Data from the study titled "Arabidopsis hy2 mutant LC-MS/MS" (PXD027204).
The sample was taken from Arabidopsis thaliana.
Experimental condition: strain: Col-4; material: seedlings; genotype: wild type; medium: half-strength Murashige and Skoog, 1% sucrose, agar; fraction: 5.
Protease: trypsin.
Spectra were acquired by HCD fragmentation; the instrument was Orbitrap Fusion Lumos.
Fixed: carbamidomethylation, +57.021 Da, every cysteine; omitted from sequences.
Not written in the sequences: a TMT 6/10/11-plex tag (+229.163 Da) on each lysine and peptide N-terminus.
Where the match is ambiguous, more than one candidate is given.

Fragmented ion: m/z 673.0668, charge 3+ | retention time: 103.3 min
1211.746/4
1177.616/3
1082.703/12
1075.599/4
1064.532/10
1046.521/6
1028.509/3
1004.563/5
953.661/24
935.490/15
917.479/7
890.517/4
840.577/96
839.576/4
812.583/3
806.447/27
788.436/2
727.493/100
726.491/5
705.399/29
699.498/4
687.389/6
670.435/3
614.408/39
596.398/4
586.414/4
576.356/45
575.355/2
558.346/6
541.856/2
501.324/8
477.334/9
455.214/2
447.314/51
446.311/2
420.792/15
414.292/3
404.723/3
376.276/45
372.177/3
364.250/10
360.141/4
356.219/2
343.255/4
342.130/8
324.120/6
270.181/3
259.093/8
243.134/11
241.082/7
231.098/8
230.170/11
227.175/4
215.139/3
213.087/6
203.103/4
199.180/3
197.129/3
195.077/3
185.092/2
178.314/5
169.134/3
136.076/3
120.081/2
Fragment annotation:
199.180,internal LL-CO
203.103,internal ET-CO
213.087,internal ET-H2O
215.139,internal LE-CO
227.175,internal LL
230.170,tag ion
231.098,internal ET
241.082,internal EE-H2O
243.134,internal LE
259.093,internal EE
342.130,internal EET-H2O
343.255,b1
356.219,internal LLE
360.141,internal EET
372.177,internal LEE
376.276,y1
414.292,b2
447.314,y2
501.324,b3
558.346,y3-H2O
576.356,y3
586.414,a4
596.398,b4-H2O
614.408,b4
687.389,y4-H2O
699.498,a5
705.399,y4
727.493,b5
788.436,y5-H2O
806.447,y5
812.583,a6
840.577,b6
917.479,y6-H2O
935.490,y6
953.661,b7
1046.521,y7-H2O
1064.532,y7
1082.703,b8
1177.616,y8
1211.746,b9
Peptide: LASLLLLEETEEAK
Est. probability: 0.99
PTMs: only the fixed ones
Formula: C85[13C]8H159N17[15N]2O29
Precursor error: +1.3 ppm
Matched intensity: 86%
Precursor neutral mass: 2016.179 Da
Residues the ladder does not order: none